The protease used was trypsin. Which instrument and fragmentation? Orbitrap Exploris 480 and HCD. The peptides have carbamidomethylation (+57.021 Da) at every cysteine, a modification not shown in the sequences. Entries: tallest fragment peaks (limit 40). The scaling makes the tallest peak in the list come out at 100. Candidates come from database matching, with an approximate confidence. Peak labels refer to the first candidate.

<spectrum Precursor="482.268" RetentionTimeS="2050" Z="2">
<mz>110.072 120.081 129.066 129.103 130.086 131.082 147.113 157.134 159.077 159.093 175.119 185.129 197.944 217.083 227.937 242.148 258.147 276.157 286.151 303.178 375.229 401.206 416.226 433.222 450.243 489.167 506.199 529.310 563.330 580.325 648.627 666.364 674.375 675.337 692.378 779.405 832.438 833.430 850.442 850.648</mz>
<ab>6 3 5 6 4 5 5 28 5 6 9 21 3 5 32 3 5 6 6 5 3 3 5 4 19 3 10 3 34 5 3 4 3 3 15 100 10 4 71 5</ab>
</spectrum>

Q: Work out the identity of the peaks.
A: 175.119 y_1 +R | 303.178 y_2 +Q | 450.243 y_3 +F | 563.330 y_4 +L | 692.378 y_5 +E | 779.405 y_6 +S | 850.442 y_7 +A | 185.129 b_2 +IA | 401.206 b_4 +SE | 286.151 y_2-NH3 | 433.222 y_3-NH3 | 832.438 y_7-H2O | 833.430 y_7-NH3 | 157.134 a_2 | 131.082 internal AS-CO | 159.077 internal AS | 217.083 internal SE | 120.081 imm(F)

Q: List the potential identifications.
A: IASELFQR
Probability correct: 90%
Alternatives: LASELFQR, probability 10%

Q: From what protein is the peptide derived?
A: glucuronosyltransferase (LOC101707823, A0AAX6QPJ7, Heterocephalus glaber), residues 236 to 243 (shared; other genes: 2).

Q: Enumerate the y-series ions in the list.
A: y1, y2, y3, y4, y5, y6 and y7.

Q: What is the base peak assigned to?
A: m/z 779.405 = y_6; the last 6 residues (SELFQR), charge 1+.